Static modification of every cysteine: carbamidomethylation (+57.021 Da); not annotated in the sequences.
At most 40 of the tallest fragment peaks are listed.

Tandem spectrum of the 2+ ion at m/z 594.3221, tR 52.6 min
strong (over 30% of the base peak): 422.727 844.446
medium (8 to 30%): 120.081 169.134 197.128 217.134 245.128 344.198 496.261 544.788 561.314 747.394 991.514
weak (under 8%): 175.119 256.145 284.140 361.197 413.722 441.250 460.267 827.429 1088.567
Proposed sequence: VPFPWTVWR
Match probability: 99%
Mods: none; Molecular formula: C61H82N14O11; Monoisotopic mass: 1186.6287 Da; Mass error: +0.8 ppm; Backbone bonds with an ion: 8 of 8; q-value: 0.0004
Peak labels: 120.081 is imm(F) | 169.134 is a2+ | 175.119 is y1+ | 197.128 is b2+ | 217.134 is internal-PF-CO | 245.128 is internal-PF | 256.145 is internal-PW-CO | 284.140 is internal-PW | 344.198 is b3+ | 361.197 is y2+ | 413.722 is y6-H2O++ | 422.727 is y6++ | 441.250 is b4+ | 460.267 is y3+ | 496.261 is y7++ | 544.788 is y8++ | 561.314 is y4+ | 747.394 is y5+ | 844.446 is y6+ | 991.514 is y7+ | 1088.567 is y8+

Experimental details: Instrument used: Orbitrap Fusion ETD. Fragmentation used: HCD. Material: synthetic peptides.